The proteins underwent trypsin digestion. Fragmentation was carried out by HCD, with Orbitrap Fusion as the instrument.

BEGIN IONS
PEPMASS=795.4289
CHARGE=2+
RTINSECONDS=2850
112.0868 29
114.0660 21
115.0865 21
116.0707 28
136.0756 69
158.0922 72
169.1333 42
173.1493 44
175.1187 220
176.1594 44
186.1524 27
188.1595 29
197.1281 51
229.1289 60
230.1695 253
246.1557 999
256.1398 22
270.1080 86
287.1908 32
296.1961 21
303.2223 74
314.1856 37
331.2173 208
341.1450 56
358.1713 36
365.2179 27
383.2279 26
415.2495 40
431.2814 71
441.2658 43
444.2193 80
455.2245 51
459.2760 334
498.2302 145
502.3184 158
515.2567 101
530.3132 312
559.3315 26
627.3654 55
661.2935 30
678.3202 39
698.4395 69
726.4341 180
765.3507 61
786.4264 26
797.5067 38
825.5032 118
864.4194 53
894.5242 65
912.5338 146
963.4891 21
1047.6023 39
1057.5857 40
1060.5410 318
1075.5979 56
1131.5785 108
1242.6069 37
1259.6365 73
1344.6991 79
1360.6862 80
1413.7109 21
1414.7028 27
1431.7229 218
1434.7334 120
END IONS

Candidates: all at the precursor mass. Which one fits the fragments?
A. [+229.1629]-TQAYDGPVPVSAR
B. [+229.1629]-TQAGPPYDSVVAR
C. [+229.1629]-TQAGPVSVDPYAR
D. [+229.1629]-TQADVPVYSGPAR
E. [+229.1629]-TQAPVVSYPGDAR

[+229.1629]-TQAPVVSYPGDAR (E).

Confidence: 99%
Assigned peaks: 112.0868 = immonium R-NH3 | 136.0756 = immonium Y | 158.0922 = y1-NH3+ | 169.1333 = internal PV-CO | 175.1187 = y1+ | 197.1281 = internal PV | 229.1289 = y2-NH3+ | 230.1695 = tag ion | 246.1557 = y2+ | 270.1080 = internal PGD | 296.1961 = internal PVV | 303.2223 = a1+ | 331.2173 = b1+ | 341.1450 = internal PGDA | 383.2279 = internal PVVS | 431.2814 = a2+ | 441.2658 = b2-H2O+ | 459.2760 = b2+ | 498.2302 = y5-NH3+ | 502.3184 = a3+ | 515.2567 = y5+ | 530.3132 = b3+ | 627.3654 = b4+ | 661.2935 = y6-NH3+ | 678.3202 = y6+ | 698.4395 = a5+ | 726.4341 = b5+ | 765.3507 = y7+ | 786.4264 = precursor-H2O++ | 797.5067 = a6+ | 825.5032 = b6+ | 864.4194 = y8+ | 894.5242 = b7-H2O+ | 912.5338 = b7+ | 963.4891 = y9+ | 1047.6023 = a8+ | 1057.5857 = b8-H2O+ | 1060.5410 = y10+ | 1075.5979 = b8+ | 1131.5785 = y11+ | 1242.6069 = y12-NH3+ | 1259.6365 = y12+ | 1344.6991 = b11+